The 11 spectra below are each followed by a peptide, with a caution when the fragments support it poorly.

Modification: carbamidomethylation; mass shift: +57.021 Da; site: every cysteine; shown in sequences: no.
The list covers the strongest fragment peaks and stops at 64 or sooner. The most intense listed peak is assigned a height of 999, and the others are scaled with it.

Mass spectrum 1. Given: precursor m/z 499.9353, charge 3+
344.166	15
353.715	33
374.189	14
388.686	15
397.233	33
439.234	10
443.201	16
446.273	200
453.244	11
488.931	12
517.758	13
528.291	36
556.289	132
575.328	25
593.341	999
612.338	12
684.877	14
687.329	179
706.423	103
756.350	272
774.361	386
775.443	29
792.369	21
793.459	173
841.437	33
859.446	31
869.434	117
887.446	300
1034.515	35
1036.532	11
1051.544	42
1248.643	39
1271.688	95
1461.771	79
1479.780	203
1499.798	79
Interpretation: EPPHLMSIFK(+86.04)GR
Confidence: highly likely
Mods: hydroxyisobutyrylation on K10
Bonds covered: 6 of 11
Protein's organism: Mus musculus
Peak labels:
- 344.166: b6-18^2+
- 353.715: y5^2+
- 397.233: y6^2+
- 443.201: b4-18
- 446.273: y3
- 517.758: b9-18^2+
- 556.289: b5-18
- 575.328: y4-18
- 593.341: y4
- 684.877: y11^2+
- 687.329: b6-18
- 706.423: y5
- 774.361: b7-18
- 775.443: y6-18
- 792.369: b7
- 793.459: y6
- 887.446: b8-18
- 1034.515: b9-18
- 1248.643: b10-18
- 1271.688: y10

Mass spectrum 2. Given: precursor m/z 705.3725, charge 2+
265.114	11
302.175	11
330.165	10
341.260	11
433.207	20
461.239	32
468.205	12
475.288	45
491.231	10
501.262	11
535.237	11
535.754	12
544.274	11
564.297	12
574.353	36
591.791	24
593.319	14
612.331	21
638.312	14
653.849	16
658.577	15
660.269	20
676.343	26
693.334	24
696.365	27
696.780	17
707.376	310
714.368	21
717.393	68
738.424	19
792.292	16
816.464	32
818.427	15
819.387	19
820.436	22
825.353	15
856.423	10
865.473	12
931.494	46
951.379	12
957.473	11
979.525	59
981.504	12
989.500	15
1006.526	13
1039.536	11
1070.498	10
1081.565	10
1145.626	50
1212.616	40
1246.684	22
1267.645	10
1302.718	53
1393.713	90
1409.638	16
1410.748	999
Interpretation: YTK(+86.04)DVYVPNPK
Confidence: about even
Peak labels:
- 265.114: b2
- 461.239: b3-18
- 693.334: b5
- 696.365: parent-18^2+
- 717.393: y6
- 816.464: y7
- 856.423: b6
- 931.494: y8
- 1145.626: y9
- 1246.684: y10

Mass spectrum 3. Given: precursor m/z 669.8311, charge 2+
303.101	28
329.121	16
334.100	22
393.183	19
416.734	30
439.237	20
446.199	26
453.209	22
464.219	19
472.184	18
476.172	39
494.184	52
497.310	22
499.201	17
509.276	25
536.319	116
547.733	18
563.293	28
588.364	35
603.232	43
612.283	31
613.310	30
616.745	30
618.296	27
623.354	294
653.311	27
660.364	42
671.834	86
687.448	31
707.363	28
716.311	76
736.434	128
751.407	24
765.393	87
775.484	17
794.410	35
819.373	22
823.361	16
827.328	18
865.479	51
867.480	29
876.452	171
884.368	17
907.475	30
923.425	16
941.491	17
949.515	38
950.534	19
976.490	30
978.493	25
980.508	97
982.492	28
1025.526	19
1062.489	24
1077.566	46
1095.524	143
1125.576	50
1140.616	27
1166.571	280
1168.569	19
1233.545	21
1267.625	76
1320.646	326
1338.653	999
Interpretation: ATADDELSFK(+86.04)R
Confidence: highly likely
Mods: hydroxyisobutyrylation on K10
Bonds covered: 8 of 10
Protein's organism: Mus musculus
Peak labels:
- 536.319: y3
- 603.232: b6
- 623.354: y4
- 716.311: b7
- 736.434: y5
- 865.479: y6
- 980.508: y7
- 1095.524: y8
- 1166.571: y9
- 1267.625: y10
- 1338.653: parent

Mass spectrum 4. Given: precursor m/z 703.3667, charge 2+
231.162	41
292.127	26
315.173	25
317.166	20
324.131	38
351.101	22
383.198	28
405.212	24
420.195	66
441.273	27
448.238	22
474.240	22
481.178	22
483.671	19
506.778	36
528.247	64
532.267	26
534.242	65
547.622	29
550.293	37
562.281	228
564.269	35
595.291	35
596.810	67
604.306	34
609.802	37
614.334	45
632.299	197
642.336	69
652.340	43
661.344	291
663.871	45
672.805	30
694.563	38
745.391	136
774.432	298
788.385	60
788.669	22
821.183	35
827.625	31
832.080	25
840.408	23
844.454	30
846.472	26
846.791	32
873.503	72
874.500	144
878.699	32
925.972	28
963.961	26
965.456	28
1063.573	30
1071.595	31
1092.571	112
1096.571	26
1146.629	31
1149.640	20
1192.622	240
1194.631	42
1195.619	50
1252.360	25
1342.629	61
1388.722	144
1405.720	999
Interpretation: NVTW(+31.99)VIVNLCR
Confidence: highly likely
Mods: dioxidation on W4
Bonds covered: 7 of 10
Protein's organism: Mus musculus
Peak labels:
- 448.238: y3
- 562.281: y4
- 596.810: y9^2+
- 632.299: b5
- 661.344: y5
- 745.391: b6
- 774.432: y6
- 844.454: b7
- 873.503: y7
- 1071.595: b9
- 1192.622: y9

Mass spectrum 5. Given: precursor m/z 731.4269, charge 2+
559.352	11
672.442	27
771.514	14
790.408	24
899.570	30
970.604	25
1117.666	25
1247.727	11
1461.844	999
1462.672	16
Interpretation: SKEFAQVIK(+86.04)IGR
Confidence: less likely
Peak labels:
- 559.352: y4
- 672.442: y5
- 771.514: y6
- 790.408: b7
- 899.570: y7
- 970.604: y8
- 1117.666: y9
- 1461.844: parent

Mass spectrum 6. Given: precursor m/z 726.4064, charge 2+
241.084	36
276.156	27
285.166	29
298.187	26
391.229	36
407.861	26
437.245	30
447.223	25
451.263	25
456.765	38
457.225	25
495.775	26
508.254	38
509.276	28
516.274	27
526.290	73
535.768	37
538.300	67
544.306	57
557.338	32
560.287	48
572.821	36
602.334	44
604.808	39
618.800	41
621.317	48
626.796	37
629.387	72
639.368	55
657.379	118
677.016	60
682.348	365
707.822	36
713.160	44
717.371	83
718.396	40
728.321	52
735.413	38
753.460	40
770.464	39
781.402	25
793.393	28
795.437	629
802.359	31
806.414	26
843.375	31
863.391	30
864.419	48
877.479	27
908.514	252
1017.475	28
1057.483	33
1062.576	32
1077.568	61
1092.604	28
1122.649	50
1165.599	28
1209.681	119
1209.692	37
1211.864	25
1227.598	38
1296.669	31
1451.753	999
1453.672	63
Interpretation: EISK(+86.04)ILGSSYLR
Confidence: highly likely
Mods: hydroxyisobutyrylation on K4
Bonds covered: 7 of 11
Protein's organism: Mus musculus
Peak labels:
- 451.263: y3
- 526.290: b4-18
- 538.300: y4
- 544.306: b4
- 629.387: a5
- 639.368: b5-18
- 657.379: b5
- 682.348: y6
- 770.464: b6
- 795.437: y7
- 908.514: y8
- 1122.649: y9
- 1209.681: y10

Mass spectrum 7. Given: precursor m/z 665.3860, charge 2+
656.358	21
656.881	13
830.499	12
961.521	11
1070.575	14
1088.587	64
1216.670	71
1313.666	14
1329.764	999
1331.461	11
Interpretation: IKEENEK(+86.04)LLK
Confidence: less likely
Peak labels:
- 656.881: parent-17^2+
- 830.499: y6
- 1070.575: b8
- 1088.587: y8
- 1216.670: y9
- 1329.764: parent

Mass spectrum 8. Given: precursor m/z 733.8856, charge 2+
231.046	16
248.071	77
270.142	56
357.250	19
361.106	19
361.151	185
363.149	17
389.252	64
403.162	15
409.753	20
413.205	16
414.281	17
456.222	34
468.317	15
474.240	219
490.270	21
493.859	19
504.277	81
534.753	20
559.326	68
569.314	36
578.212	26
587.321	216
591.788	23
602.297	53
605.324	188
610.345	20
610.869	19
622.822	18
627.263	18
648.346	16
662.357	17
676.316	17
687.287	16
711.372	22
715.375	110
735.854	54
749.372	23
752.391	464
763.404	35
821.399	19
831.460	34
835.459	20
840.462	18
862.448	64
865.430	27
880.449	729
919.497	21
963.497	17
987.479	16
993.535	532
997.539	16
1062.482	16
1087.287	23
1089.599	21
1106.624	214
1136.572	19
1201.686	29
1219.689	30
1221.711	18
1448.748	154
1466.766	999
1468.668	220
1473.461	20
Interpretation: SCLLLQFTDK(+86.04)R
Confidence: highly likely
Mods: hydroxyisobutyrylation on K10
Bonds covered: 8 of 10
Peak labels:
- 248.071: b2
- 361.151: b3
- 389.252: y2
- 456.222: b4-18
- 468.317: internal-LLLQ
- 474.240: b4
- 504.277: y3
- 559.326: a5
- 569.314: b5-18
- 587.321: b5
- 605.324: y4
- 610.345: y9^2+
- 715.375: b6
- 752.391: y5
- 862.448: b7
- 880.449: y6
- 963.497: b8
- 993.535: y7
- 1089.599: y8-17
- 1106.624: y8
- 1201.686: y9-18
- 1219.689: y9
- 1466.766: parent

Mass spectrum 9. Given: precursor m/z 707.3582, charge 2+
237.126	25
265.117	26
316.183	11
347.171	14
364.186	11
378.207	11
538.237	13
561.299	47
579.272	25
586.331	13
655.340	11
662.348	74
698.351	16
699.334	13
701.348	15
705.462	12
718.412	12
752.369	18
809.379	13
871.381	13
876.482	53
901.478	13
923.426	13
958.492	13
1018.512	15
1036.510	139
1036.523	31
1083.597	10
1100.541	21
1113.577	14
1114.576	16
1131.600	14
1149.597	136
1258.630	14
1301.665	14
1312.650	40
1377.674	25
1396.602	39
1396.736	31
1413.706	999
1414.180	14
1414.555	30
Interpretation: TYICK(+86.04)TTIGDR
Confidence: highly likely
Mods: hydroxyisobutyrylation on K5
Bonds covered: 7 of 10
Protein's organism: Mus musculus
Peak labels:
- 237.126: a2
- 265.117: b2
- 347.171: y3
- 378.207: b3
- 538.237: b4
- 561.299: y5
- 662.348: y6
- 698.351: parent-18^2+
- 752.369: b5
- 876.482: y7
- 1018.512: y8-18
- 1036.510: y8
- 1131.600: y9-18
- 1149.597: y9
- 1312.650: y10
- 1413.706: parent

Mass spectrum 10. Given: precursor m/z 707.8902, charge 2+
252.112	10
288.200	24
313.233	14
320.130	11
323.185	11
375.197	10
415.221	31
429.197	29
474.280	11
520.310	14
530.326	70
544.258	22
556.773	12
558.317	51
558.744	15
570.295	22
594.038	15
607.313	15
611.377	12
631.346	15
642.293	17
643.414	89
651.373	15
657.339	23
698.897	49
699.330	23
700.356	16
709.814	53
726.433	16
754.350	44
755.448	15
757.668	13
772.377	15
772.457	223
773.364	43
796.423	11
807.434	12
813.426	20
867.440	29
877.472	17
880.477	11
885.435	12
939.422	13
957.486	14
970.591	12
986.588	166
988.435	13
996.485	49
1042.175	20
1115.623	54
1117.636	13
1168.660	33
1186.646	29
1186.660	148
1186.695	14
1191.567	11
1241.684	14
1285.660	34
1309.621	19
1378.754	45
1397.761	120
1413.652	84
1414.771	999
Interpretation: EVAEK(+86.04)ELELLR
Confidence: highly likely
Mods: hydroxyisobutyrylation on K5
Bonds covered: 7 of 10
Protein's organism: Mus musculus
Peak labels:
- 288.200: y2
- 415.221: internal-AEK(+86.04)
- 429.197: b4
- 530.326: y4
- 544.258: internal-AEK(+86.04)E
- 558.317: y8^2+
- 643.414: y5
- 698.897: parent-18^2+
- 754.350: b6-18
- 772.377: b6
- 772.457: y6
- 867.440: b7-18
- 986.588: y7
- 996.485: b8-18
- 1115.623: y8
- 1168.660: y9-18
- 1186.660: y9
- 1414.771: parent

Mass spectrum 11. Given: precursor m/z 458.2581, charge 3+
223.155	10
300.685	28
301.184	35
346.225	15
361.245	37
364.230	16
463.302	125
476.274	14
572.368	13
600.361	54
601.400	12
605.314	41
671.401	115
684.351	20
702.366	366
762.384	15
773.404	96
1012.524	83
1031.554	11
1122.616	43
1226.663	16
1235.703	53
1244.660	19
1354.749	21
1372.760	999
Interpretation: HLLVHAPEDK(+86.04)K
Confidence: highly likely
Mods: hydroxyisobutyrylation on K10
Bonds covered: 10 of 10
Protein's organism: Mus musculus
Peak labels:
- 223.155: a2
- 300.685: b5^2+
- 346.225: b3-18
- 361.245: y2
- 364.230: b3
- 463.302: b4
- 476.274: y3
- 572.368: a5
- 600.361: b5
- 605.314: y4
- 671.401: b6
- 684.351: y5-18
- 702.366: y5
- 773.404: y6
- 1012.524: b9
- 1122.616: y9
- 1226.663: b10
- 1235.703: y10
- 1372.760: parent

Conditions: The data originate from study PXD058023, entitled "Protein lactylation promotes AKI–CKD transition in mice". Sample species: Mus musculus. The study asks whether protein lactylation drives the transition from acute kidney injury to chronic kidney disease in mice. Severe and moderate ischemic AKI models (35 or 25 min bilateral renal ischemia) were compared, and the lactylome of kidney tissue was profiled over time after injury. Digestion of the proteins employed trypsin. Instrument for these spectra: timsTOF Pro. Charge deconvolution was applied to those fragments whose charge was readable.